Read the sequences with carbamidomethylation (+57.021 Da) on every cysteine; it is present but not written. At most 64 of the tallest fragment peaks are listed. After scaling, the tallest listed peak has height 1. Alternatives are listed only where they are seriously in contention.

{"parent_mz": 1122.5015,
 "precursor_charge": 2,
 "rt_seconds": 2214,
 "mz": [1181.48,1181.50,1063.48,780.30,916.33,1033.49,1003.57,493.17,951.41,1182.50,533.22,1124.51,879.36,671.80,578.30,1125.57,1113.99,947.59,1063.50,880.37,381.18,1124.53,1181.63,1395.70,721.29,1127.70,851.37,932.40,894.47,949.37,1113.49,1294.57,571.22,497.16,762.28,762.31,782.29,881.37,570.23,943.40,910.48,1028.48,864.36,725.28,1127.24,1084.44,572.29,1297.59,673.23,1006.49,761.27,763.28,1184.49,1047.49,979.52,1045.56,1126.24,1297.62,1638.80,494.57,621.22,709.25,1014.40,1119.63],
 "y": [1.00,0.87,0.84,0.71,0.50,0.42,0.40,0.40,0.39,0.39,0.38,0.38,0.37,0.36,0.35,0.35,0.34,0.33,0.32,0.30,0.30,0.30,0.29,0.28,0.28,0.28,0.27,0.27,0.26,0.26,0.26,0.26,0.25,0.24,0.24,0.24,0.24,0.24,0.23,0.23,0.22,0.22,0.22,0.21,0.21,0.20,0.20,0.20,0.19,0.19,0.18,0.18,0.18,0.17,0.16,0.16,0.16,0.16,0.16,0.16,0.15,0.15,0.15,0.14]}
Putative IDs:
  GGASGYDTAVALPASGDDEEYAK (confidence 90%)
Modified residues: none
Monoisotopic mass: 2242.9866 Da
Mass error: +0.8 ppm
Explained intensity: 29%
Bond coverage: 8 of 22
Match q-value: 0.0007
Neutral mass: 2242.988 Da
Residues whose order the peaks leave open: G1-Y6, D7-T8, A14-E20, Y21-K23
Assigned peaks:
381.18  y3
1084.44  y10
1181.48  y11
1294.57  y12
493.17  b6
709.25  b8
780.30  b9
879.36  b10
1063.48  b12
621.22  y5-H2O
762.28  b9-H2O
932.40  b11-H2O
1045.56  b12-H2O
851.37  a10
1113.49  p-H2O²⁺

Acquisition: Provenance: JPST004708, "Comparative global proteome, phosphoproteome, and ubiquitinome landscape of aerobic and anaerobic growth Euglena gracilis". The sample comes from Euglena gracilis. Sample conditions: strain: NIES-48; material: cells; treatment: aerobic; medium: nitrogen-free modified Cramer-Myers medium pH 3.5; extract: K-epsilon-GG ubiquitin remnant peptide enrichment; method: timsTOF HT, 60 min gradient, DDA. The proteins underwent trypsin digestion. Fragment m/z values are accurate only to about 0.5.